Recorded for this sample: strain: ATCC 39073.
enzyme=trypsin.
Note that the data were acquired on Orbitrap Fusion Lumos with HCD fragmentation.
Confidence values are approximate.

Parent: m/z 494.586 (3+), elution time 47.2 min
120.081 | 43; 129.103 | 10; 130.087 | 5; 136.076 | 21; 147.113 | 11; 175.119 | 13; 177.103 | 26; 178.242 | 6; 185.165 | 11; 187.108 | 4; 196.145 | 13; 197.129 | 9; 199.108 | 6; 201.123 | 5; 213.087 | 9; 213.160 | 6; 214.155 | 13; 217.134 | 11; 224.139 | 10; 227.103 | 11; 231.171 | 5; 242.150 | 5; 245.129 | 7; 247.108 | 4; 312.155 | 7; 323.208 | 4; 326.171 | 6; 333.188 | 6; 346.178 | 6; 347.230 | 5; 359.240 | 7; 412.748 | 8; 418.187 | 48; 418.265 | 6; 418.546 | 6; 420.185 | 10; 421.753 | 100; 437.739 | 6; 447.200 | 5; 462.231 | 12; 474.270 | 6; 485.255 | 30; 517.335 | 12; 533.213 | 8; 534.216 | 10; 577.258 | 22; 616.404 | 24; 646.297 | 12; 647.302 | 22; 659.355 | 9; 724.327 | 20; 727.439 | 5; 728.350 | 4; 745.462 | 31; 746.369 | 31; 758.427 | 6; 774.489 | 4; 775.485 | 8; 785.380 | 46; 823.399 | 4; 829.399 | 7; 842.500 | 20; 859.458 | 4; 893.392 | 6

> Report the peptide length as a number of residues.
Number of residues: 13.

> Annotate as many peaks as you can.
immonium F 120.081
y1 175.119
y3 333.188
y4 462.231
y5 577.258
b6 659.355
y6 724.327
b7 758.427
y7 823.399

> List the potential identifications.
KIGMTQVFDETGR
Probability correct: 0.99
Likely interfering peptide: FPEVVATVK, 2+, precursor 495.29. Ions: y1 147.113, b2 245.129, y3 347.230, y4 418.265, y5 517.335, y6 616.404, y8 842.500